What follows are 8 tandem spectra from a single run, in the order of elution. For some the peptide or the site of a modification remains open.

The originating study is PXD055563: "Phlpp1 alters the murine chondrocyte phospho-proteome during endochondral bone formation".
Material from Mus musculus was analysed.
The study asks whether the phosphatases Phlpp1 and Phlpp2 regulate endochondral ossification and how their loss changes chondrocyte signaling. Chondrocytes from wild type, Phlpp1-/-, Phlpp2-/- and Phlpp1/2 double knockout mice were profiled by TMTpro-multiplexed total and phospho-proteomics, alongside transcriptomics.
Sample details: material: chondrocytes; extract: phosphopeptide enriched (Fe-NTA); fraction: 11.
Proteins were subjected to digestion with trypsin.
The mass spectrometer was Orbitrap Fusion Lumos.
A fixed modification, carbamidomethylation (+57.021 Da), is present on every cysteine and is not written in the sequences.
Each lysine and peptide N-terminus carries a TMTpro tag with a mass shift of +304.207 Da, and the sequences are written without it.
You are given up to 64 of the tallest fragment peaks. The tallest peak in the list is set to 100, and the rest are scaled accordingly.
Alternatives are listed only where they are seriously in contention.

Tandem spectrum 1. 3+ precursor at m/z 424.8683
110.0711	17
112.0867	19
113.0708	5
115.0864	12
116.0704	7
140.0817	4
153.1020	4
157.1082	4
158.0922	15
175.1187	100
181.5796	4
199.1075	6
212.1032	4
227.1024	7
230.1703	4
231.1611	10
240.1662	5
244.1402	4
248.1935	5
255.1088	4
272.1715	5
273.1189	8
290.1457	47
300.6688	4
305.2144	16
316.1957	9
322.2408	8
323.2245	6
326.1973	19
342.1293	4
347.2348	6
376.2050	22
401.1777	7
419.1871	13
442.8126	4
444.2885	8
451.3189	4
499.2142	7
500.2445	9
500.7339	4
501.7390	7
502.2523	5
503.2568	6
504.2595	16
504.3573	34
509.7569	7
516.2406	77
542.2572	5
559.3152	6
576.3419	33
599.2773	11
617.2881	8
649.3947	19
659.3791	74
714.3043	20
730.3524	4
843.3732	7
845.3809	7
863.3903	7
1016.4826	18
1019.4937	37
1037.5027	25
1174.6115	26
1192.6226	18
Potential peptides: {"RDT[+79.9663]PEDR": 0.99}
Molecular formula: C42[13C]7H83N14[15N]2O21P
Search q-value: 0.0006
Source protein: Proteasome assembly chaperone 1 (Psmg1, Q9JK23)
Species: Mus musculus
Measured neutral mass: 1271.583 Da
Residues the ladder does not order: none
Annotated peaks: 175.12 [y1+], 516.24 [y4+], 659.38 [b3-H3PO4+], 290.15 [y2+], 576.34 [b2+], 714.30 [y6-H3PO4+], 112.09 [immonium R-NH3], 305.21 [whole tag], 158.09 [y1-NH3+], 419.19 [y3+], 599.28 [y5-H3PO4+], 231.16 [b1++], 273.12 [y2-NH3+], 401.18 [y3-H2O+], 499.21 [y4-NH3+], 227.10 [internal-PE], 559.32 [b2-NH3+], 199.11 [internal-PE-CO], 157.11 [y1-H2O+], 342.13 [internal-PED]

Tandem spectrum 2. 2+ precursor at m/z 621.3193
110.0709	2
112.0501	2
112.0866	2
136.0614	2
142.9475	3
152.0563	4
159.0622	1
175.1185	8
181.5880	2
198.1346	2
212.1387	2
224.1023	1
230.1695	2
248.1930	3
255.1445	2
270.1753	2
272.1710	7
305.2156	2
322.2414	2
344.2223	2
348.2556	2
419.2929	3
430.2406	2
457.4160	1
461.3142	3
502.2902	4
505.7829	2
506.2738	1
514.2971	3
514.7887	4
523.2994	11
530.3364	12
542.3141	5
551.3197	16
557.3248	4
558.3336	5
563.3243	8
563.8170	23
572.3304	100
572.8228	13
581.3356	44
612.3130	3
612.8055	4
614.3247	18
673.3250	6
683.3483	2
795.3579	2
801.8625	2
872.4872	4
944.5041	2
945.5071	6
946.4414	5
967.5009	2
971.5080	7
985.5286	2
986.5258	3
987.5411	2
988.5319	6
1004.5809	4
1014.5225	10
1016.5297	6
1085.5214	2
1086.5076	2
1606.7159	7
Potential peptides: {"RS[+79.9663]PSASPR": 0.99}
Molecular formula: C42[13C]7H86N15[15N]2O18P
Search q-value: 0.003
Source protein: Tau-tubulin kinase 2 (Ttbk2, Q3UVR3)
Species: Mus musculus
Measured neutral mass: 1240.624 Da
Residues the ladder does not order: P3-S4, A5-S6
Annotated peaks: 572.33 [precursor-H3PO4++], 614.32 [y6+], 530.34 [b2-H3PO4+], 175.12 [y1+], 272.17 [y2+], 612.81 [precursor-NH3++], 872.49 [b6-H3PO4+], 461.31 [b1+], 612.31 [precursor-H2O++], 683.35 [y7-H3PO4+], 112.09 [immonium R-NH3], 305.22 [whole tag], 430.24 [y4+], 255.14 [y2-NH3+]

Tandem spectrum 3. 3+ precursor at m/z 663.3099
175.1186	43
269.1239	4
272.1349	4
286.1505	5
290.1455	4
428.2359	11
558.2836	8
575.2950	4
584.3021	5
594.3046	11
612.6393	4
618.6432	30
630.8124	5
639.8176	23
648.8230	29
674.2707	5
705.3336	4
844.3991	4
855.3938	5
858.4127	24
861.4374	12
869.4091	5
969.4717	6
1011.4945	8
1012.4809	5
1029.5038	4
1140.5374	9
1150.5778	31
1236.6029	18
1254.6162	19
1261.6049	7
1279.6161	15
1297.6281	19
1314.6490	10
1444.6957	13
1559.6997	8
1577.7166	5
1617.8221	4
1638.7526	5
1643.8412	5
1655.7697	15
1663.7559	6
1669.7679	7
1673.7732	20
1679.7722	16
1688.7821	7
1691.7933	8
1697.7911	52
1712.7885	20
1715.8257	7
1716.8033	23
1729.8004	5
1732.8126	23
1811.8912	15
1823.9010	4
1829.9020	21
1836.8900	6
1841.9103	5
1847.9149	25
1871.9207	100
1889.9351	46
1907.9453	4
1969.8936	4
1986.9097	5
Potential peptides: {"S[+79.9663]SDERPVSGQDRDR": 0.70, "SS[+79.9663]DERPVSGQDRDR": 0.20}
The peaks do not settle the modification site.
Source protein: Smad nuclear-interacting protein 1 (Snip1, Q8BIZ6)
Species: Mus musculus
Measured neutral mass: 1986.908 Da
Annotated peaks for the first candidate: 175.12 [y1+], 648.82 [y11-H2O++], 858.41 [b13-H3PO4++], 1297.63 [y11-NH3+], 1444.70 [b11-H3PO4+], 861.44 [b5-H3PO4+], 428.24 [y3-H2O+], 1314.65 [y11+], 1011.49 [y9-H2O+], 1715.83 [b13-H3PO4+], 584.30 [y10-H2O++], 674.27 [b3+], 1012.48 [y9-NH3+], 272.13 [y2-H2O+], 705.33 [b4-H3PO4+], 290.15 [y2+], 1029.50 [y9+]

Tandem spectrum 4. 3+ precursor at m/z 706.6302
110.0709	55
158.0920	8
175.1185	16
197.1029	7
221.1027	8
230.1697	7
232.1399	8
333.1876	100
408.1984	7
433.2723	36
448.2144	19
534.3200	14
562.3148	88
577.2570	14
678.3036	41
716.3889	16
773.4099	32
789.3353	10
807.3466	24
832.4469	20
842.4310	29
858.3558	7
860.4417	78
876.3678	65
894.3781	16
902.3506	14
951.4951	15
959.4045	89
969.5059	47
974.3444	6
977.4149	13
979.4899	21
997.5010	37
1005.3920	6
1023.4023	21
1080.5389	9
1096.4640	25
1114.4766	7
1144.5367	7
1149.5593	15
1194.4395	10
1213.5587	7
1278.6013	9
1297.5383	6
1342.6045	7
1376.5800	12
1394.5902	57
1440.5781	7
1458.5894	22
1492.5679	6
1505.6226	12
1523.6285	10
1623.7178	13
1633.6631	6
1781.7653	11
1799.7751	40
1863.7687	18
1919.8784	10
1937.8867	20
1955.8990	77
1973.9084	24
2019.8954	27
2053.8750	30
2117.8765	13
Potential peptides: {"QEPGGSHM[+15.9949]S[+79.9663]ETEDTGR": 0.99}
Molecular formula: C74[13C]7H130N23[15N]2O37PS
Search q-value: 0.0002
Source protein: G patch domain-containing protein 8 (Gpatch8, A2A6A1)
Species: Mus musculus
Measured neutral mass: 2116.869 Da
Residues the ladder does not order: P3-G4
Annotated peaks: 333.19 [y3+], 562.31 [b2+], 860.44 [b6+], 876.37 [y8-H3PO4+], 110.07 [immonium H], 969.51 [a7+], 678.30 [y6+], 997.50 [b7+], 433.27 [b1+], 773.41 [b5+], 842.43 [b6-H2O+], 807.35 [y7+], 1458.59 [y14-H3PO4+], 979.49 [b7-H2O+], 1023.40 [y9-H3PO4+], 832.45 [a6+], 448.21 [y4+], 716.39 [b4+], 175.12 [y1+], 577.26 [y5+], 534.32 [a2+], 2117.88 [precursor+], 1376.58 [b10-CH4SO+], 789.34 [y7-H2O+], 1194.44 [y10-CH4SO+], 1080.54 [b8-CH4SO+], 232.14 [y2+], 158.09 [y1-NH3+], 1342.60 [b10-H3PO4+], 1440.58 [b10+], 1213.56 [b9-H3PO4+], 1144.54 [b8+], 974.34 [y8+], 1492.57 [y14-CH4SO+]

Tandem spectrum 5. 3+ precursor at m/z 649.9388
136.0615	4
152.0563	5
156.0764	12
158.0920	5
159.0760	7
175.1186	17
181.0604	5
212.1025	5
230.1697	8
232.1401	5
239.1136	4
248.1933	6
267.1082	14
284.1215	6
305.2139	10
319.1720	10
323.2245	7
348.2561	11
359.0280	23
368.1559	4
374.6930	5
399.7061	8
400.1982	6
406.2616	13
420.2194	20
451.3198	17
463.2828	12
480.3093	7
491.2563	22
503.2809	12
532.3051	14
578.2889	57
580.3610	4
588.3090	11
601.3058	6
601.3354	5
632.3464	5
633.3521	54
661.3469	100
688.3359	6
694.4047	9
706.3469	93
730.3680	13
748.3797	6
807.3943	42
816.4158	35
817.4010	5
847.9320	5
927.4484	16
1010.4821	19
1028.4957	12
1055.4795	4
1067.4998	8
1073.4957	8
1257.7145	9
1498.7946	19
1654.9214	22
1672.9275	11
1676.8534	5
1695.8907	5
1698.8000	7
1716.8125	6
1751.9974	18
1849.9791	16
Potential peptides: {"TGS[+79.9663]ESS[+79.9663]QTGASATSGR": 0.80, "TGSES[+79.9663]S[+79.9663]QTGASATSGR": 0.15}
The peaks do not settle the modification site.
Source protein: Eukaryotic translation initiation factor 4B (Eif4b, Q8BGD9)
Species: Mus musculus
Measured neutral mass: 1946.795 Da
Annotated peaks for the first candidate: 661.35 [b4-H3PO4+], 706.35 [y8+], 578.29 [y6+], 807.39 [y9+], 491.26 [y5+], 420.22 [y4+], 175.12 [y1+], 532.31 [b3-H3PO4+], 406.26 [b1+], 463.28 [b2+], 319.17 [y3+], 305.21 [whole tag], 159.08 [internal-TG], 688.34 [y8-H2O+], 748.38 [b5-H3PO4+], 158.09 [y1-NH3+], 232.14 [y2+]

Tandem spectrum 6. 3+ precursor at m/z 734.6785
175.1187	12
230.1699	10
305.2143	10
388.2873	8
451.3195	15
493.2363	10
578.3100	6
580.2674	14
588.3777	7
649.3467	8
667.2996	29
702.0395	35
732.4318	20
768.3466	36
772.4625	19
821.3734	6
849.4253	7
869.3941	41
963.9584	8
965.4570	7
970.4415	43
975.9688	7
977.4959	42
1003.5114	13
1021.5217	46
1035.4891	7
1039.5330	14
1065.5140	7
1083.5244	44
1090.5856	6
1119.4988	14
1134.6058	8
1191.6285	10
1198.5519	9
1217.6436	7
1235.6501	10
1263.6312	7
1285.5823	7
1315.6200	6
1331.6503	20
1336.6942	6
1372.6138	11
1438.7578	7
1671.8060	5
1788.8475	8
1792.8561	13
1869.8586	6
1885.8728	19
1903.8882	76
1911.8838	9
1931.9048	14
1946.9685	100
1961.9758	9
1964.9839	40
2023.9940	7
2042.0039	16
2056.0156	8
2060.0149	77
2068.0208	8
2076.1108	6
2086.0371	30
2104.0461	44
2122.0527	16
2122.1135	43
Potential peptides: {"RTTS[+79.9663]SSDLTTTSSSSGSR": 0.50, "RTT[+79.9663]SSSDLTTTSSSSGSR": 0.20, "RT[+79.9663]TSSSDLTTTSSSSGSR": 0.15, "RTTSS[+79.9663]SDLTTTSSSSGSR": 0.10}
The peaks do not settle the modification site.
Source protein: DDB1- and CUL4-associated factor 10 (Dcaf10, A2AKB9)
Species: Mus musculus
Measured neutral mass: 2201.014 Da
Annotated peaks for the first candidate: 1021.52 [b7-H3PO4+], 1083.52 [y11+], 970.44 [y10+], 869.39 [y9+], 768.35 [y8+], 667.30 [y7+], 732.43 [b4-H3PO4+], 580.27 [y6+], 1119.50 [b7+], 175.12 [y1+], 1372.61 [y14+], 305.21 [whole tag], 1235.65 [b9-H3PO4+], 493.24 [y5+], 1198.55 [y12+], 1134.61 [b8-H3PO4+], 1065.51 [y11-H2O+], 1285.58 [y13+], 1336.69 [b10-H3PO4+], 1315.62 [b9-H2O+]

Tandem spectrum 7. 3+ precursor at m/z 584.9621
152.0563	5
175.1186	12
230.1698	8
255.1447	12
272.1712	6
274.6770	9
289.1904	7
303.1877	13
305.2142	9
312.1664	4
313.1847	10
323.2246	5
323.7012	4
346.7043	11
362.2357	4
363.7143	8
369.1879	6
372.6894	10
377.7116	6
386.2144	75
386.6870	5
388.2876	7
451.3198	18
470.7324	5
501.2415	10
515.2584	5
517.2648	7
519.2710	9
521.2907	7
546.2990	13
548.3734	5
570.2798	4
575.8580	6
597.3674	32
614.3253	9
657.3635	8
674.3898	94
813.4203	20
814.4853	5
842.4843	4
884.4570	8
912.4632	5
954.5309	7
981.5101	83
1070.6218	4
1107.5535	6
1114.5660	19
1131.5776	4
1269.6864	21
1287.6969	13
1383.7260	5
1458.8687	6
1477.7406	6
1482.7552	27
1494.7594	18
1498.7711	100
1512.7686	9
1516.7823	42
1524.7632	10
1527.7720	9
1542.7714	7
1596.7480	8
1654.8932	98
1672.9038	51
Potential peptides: {"SRGS[+79.9663]PAAQLDGGPR": 0.99}
Molecular formula: C63[13C]7H119N22[15N]2O26P
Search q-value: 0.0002
Source protein: Peroxisomal biogenesis factor 39 (Pex39, Q9D727)
Species: Mus musculus
Measured neutral mass: 1751.864 Da
Residues the ladder does not order: S1-R2, A7-Q8
Annotated peaks: 674.39 [b4-H3PO4+], 981.51 [y10+], 386.21 [y4+], 1269.69 [b10-H3PO4+], 813.42 [y8+], 303.19 [b3++], 175.12 [y1+], 255.14 [y2-NH3+], 313.18 [internal-AQL], 501.24 [y5+], 614.33 [y6+], 274.68 [b2++], 305.21 [whole tag], 884.46 [y9+], 521.29 [b8-H3PO4++], 272.17 [y2+], 1107.55 [y12-H3PO4+], 369.19 [y4-NH3+], 470.73 [b6++], 1383.73 [b12-H3PO4+], 386.69 [b4++], 312.17 [y3-NH3+], 570.28 [b8++], 842.48 [b6-H3PO4+]

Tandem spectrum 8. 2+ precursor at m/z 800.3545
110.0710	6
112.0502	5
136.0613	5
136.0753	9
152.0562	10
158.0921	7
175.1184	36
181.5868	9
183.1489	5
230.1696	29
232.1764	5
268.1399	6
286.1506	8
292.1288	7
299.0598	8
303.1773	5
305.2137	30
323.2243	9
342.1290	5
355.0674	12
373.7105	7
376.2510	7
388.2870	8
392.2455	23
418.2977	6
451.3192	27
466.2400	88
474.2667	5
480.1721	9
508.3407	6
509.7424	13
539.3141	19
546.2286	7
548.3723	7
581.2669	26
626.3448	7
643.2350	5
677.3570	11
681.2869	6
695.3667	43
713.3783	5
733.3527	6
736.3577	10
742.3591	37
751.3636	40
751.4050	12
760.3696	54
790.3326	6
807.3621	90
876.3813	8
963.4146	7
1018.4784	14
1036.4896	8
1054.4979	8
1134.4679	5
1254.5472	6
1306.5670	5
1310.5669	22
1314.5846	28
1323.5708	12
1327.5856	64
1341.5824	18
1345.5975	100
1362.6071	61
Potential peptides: {"SFSS[+79.9663]PEDYQR": 0.99}
Molecular formula: C60[13C]7H100N15[15N]2O26P
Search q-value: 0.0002
Source protein: RNA-binding protein 7 (Rbm7, Q9CQT2)
Species: Mus musculus
Measured neutral mass: 1598.694 Da
Residues the ladder does not order: P5-E6
Annotated peaks: 807.36 [y6+], 466.24 [y3+], 695.37 [b4-H3PO4+], 751.36 [precursor-H3PO4++], 175.12 [y1+], 305.21 [whole tag], 581.27 [y4+], 392.25 [b1+], 539.31 [b2+], 136.08 [immonium Y], 876.38 [y7-H3PO4+], 286.15 [y2-NH3+], 1036.49 [b7-H3PO4+], 963.41 [y8-H3PO4+], 626.34 [b3+], 158.09 [y1-NH3+], 790.33 [y6-NH3+], 303.18 [y2+], 342.13 [internal-PED], 1134.47 [b7+]